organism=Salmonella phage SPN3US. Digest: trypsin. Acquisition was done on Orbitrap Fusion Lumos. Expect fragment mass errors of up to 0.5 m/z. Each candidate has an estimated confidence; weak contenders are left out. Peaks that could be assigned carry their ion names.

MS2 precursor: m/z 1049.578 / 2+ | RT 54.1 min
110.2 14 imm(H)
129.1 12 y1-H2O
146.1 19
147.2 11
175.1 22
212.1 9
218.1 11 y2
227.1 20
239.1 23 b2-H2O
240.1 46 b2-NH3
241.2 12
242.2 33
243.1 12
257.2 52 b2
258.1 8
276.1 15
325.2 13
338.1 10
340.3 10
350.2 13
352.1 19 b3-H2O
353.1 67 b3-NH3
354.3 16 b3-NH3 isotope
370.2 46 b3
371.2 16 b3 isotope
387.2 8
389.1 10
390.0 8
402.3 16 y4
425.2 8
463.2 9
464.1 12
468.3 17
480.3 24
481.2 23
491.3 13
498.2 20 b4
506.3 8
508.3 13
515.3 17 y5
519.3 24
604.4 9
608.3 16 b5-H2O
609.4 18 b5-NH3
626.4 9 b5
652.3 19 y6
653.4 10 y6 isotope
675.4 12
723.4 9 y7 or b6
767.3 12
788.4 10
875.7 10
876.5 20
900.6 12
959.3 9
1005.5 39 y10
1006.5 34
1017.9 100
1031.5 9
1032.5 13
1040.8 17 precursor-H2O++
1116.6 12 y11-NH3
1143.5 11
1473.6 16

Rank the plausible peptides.
1) QQLQQPEIQPNAAHLALAK (prob. 0.99)

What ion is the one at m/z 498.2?
It is b4 at m/z 498.2: the first 4 residues (QQLQ), charge 1+.

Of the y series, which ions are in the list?
y2, y4, y5, y6 and y10.

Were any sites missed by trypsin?
Count: 0.